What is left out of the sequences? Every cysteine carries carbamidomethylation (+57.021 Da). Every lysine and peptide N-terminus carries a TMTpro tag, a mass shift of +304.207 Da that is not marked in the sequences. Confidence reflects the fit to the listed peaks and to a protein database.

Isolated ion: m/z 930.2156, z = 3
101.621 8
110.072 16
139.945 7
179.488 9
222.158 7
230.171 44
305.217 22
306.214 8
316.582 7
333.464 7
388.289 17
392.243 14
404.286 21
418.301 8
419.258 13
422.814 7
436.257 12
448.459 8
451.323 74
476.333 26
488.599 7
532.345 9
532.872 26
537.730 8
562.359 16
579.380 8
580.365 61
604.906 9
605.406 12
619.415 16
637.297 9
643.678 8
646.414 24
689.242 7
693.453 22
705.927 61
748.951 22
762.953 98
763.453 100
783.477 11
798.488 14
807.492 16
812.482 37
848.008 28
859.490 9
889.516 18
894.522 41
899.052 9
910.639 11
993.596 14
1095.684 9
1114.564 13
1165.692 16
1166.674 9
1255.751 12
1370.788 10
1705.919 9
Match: KTLLGSSDNVATVSNIEK
Match probability: 0.99
Molecular formula: C103[13C]21H213N25[15N]6O39
Calculated mass: 2787.6164 Da
Precursor mass error: +3.1 ppm
Share of listed intensity explained: 61%
Bond coverage: 13 of 17
Protein match: Soluble lamin-associated protein of 75 kDa (Fam169a, Q5XG69)
Protein positions: 518-535
Observed mass: 2787.625 Da
Order taken from the database: K1-L3, G5-S6, S7-D8
Annotation:
101.621 8 ?
110.072 16 ?
139.945 7 ?
179.488 9 ?
222.158 7 ?
230.171 44 ?
305.217 22 cleaved tag
306.214 8 ?
316.582 7 ?
333.464 7 ?
388.289 17 ?
392.243 14 ?
404.286 21 ?
418.301 8 ?
419.258 13 ?
422.814 7 ?
436.257 12 ?
448.459 8 ?
451.323 74 y1
476.333 26 b3²⁺
488.599 7 ?
532.345 9 ?
532.872 26 b4²⁺
537.730 8 ?
562.359 16 y2-H2O
579.380 8 ?
580.365 61 y2
604.906 9 b6²⁺
605.406 12 b6²⁺ iso1
619.415 16 ?
637.297 9 ?
643.678 8 ?
646.414 24 ?
689.242 7 ?
693.453 22 y3
705.927 61 b8²⁺
748.951 22 ?
762.953 98 b9²⁺
763.453 100 b9²⁺ iso1
783.477 11 ?
798.488 14 ?
807.492 16 y4
812.482 37 b10²⁺
848.008 28 b11²⁺
859.490 9 ?
889.516 18 b12-H2O²⁺
894.522 41 y5
899.052 9 ?
910.639 11 ?
993.596 14 y6
1095.684 9 ?
1114.564 13 ?
1165.692 16 y8
1166.674 9 ?
1255.751 12 ?
1370.788 10 ?
1705.919 9 ?

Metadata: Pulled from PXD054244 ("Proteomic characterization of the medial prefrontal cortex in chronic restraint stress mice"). Sample organism: Mus musculus. Sample details: material: medial prefrontal cortex. The proteins had been digested by trypsin. The experiment used Orbitrap Fusion Lumos as its mass spectrometer.